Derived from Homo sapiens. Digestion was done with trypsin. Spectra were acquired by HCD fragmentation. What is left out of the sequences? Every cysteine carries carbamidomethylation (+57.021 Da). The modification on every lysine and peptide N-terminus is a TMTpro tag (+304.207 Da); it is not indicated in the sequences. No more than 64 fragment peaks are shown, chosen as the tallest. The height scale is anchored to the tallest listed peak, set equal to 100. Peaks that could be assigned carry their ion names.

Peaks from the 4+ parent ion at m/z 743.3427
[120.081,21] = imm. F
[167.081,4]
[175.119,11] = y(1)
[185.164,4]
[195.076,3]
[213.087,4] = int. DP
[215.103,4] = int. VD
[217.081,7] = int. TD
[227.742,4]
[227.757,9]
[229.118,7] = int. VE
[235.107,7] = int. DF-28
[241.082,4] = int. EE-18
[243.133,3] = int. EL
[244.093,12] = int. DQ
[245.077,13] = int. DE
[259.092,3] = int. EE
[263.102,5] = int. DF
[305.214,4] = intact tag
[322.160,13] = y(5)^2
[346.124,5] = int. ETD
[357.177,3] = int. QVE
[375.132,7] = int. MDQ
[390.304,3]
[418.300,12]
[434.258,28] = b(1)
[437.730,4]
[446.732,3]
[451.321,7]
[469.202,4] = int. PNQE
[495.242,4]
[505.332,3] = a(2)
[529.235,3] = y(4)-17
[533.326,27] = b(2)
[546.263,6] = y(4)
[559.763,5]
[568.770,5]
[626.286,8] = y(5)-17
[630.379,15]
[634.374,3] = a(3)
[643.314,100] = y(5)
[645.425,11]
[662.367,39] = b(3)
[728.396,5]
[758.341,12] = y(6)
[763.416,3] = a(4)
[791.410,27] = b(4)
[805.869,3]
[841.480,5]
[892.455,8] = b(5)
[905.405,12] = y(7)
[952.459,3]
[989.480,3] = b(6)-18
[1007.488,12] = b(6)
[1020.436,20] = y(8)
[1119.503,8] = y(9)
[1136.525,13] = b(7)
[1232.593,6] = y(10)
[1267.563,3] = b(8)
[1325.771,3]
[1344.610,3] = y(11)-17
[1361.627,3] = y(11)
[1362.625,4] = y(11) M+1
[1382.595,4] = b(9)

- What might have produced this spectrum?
  EVEETDEMDQVELVDFDPNQER (confidence 99%)

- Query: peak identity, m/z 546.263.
  It is y(4) at m/z 546.263: the last 4 residues (NQER), charge 1+.